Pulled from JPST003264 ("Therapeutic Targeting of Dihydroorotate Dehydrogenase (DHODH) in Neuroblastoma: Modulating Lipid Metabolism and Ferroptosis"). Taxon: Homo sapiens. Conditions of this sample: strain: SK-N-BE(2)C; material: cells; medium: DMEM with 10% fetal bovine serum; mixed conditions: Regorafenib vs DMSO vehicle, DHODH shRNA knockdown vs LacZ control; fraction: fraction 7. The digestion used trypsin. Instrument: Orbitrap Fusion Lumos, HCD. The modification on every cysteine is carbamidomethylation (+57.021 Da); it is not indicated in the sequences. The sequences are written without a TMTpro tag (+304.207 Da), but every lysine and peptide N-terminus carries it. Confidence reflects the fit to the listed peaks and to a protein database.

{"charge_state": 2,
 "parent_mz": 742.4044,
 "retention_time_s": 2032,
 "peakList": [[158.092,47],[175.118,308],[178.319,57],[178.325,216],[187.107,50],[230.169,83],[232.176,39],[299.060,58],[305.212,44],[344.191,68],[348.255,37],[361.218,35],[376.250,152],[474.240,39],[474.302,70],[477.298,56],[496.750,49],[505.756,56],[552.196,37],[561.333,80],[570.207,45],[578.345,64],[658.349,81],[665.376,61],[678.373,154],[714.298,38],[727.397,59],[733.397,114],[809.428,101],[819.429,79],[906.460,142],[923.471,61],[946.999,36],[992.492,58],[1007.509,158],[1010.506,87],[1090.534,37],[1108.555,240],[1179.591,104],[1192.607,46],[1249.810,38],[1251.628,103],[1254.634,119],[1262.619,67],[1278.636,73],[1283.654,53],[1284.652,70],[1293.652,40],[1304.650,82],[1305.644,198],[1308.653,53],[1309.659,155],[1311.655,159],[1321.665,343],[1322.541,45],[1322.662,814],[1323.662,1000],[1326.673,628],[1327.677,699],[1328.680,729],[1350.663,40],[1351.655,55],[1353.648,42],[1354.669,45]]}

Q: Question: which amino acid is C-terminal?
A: R = arginine.

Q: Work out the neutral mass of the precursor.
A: The expression (m/z − 1.00728) × 2 evaluates to 1482.794 Da.

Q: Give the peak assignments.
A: y1 at 175.118 | y3 at 361.218 | y4 at 474.302 | y5 at 561.333 | y8 at 819.429 | y9 at 906.460 | y10 at 1007.509 | y11 at 1108.555 | b1 at 376.250 | b2 at 477.298 | b3 at 578.345 | b4 at 665.376 | b6 at 809.428 | b7 at 923.471 | b8 at 1010.506 | y1-17 at 158.092 | y3-17 at 344.191 | y6-17 at 658.349 | y11-18 at 1090.534 | b8-18 at 992.492 | b10-18 at 1192.607 | a1 at 348.255 | precursor-18(2+) at 733.397 | intact tag at 305.212

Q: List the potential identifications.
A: ATTSGSNSISVR (confidence 99%)